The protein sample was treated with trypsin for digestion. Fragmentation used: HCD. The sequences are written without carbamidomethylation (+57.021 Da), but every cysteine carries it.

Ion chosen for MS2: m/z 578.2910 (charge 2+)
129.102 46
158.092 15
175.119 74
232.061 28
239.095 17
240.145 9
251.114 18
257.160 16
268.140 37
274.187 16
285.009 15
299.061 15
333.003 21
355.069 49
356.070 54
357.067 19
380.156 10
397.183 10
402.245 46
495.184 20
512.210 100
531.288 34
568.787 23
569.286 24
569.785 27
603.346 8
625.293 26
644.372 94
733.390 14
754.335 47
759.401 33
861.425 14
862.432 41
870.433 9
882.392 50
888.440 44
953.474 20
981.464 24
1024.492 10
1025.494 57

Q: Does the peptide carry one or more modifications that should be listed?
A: Yes, record cyclisation to pyroglutamate on the N-terminus.

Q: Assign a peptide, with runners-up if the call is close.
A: [-17.0265]-QREDLEQVR
Conf.: very strong, 99%
Also possible: none close

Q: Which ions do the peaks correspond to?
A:
ion	m/z
y1	175.12
y2	274.19
y3	402.25
y4	531.29
y5	644.37
y6	759.40
y7	888.44
b2	268.14
b3	397.18
b4	512.21
b5	625.29
b6	754.34
b7	882.39
b8	981.46
y1-NH3	158.09
y2-NH3	257.16
y7-H2O	870.43
b2-NH3	251.11
b3-NH3	380.16
b4-NH3	495.18
a2	240.15
a8	953.47
parent-H2O^2+	569.29
parent-H2O^2+ M+1	569.79

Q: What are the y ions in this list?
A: y1, y2, y3, y4, y5, y6 and y7.